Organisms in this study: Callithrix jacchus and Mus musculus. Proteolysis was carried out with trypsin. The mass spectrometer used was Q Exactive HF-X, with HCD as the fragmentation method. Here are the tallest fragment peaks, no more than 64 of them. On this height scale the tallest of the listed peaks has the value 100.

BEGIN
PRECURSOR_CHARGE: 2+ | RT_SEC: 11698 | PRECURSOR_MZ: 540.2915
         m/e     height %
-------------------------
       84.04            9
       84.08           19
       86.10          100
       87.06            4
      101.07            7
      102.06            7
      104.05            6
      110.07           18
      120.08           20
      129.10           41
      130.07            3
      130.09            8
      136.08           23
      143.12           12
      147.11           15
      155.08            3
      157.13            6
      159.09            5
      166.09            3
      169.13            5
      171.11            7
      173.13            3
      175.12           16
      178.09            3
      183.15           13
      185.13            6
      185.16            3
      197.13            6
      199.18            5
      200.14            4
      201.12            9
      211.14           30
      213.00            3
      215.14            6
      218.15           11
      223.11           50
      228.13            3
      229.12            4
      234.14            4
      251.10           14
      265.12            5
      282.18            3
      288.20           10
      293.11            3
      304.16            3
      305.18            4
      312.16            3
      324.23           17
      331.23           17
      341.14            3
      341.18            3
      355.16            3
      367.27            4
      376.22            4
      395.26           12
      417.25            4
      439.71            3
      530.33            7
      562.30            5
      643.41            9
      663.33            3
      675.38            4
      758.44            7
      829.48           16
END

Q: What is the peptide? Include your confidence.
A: SYADILIER [0.99]

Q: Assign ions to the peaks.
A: 175.12 [y1] | 304.16 [y2] | 417.25 [y3] | 530.33 [y4] | 643.41 [y5] | 758.44 [y6] | 829.48 [y7] | 251.10 [b2] | 663.33 [b6] | 223.11 [a2] | 84.04 [imm E-H2O] | 86.10 [imm L/I] | 102.06 [imm E] | 136.08 [imm Y]

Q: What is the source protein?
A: Ras-specific guanine nucleotide-releasing factor 2 (Rasgrf2, P70392, Mus musculus), residues 132 to 140; the same sequence is also encoded elsewhere (other genes: 1).

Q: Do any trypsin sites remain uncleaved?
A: Zero.

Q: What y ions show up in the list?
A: y1, y2, y3, y4, y5, y6 and y7.

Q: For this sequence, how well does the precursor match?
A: theoretical_mz=540.2902; error=+2.4 ppm.